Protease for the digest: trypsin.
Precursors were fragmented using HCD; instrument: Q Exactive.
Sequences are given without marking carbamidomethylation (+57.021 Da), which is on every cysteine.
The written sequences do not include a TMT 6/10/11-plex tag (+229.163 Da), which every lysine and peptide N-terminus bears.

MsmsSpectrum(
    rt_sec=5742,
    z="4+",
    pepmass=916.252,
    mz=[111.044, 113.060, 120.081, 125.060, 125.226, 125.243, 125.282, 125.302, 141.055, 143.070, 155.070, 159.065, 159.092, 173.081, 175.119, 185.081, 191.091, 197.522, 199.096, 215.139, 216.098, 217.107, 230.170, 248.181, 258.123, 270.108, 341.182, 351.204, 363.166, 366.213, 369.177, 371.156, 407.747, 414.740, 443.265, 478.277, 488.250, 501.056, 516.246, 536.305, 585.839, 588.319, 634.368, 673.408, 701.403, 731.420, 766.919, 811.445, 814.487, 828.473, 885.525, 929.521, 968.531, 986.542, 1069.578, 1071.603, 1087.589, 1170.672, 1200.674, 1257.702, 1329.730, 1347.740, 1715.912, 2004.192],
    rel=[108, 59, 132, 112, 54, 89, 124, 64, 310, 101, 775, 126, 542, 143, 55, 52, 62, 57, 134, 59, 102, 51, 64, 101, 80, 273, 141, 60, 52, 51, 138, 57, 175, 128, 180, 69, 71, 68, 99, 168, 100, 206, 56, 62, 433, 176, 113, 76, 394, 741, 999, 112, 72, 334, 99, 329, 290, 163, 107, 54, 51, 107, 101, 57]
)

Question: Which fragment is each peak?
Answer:
175.119	y1
478.277	y4
634.368	y6
731.420	y7
366.213	y7(2+)
828.473	y8
414.740	y8(2+)
929.521	y9
986.542	y10
1087.589	y11
1200.674	y12
1347.740	y13
1715.912	y17
588.319	b3
701.403	b4
814.487	b5
885.525	b6
1071.603	b7
1170.672	b8
1257.702	b9
811.445	y8-NH3
968.531	y10-H2O
1069.578	y11-H2O
1329.730	y13-H2O
673.408	a4
215.139	internal-TL
216.098	internal-SQ
258.123	internal-AW
270.108	internal-PGD
351.204	internal-PPGV
363.166	internal-SQF
369.177	internal-PGDV
371.156	internal-TPGD
516.246	internal-PGDVF
120.081	imm(F)
159.092	imm(W)
230.170	intact tag

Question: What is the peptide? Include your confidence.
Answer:
  TEQIIAWVSQFVTLTPGDVFLTGTPPGVGVFR, confident

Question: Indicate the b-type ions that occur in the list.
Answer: b3, b4, b5, b6, b7, b8 and b9.

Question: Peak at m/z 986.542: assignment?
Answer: m/z 986.542 is labelled y10, which refers to the last 10 residues (GTPPGVGVFR), charge 1+.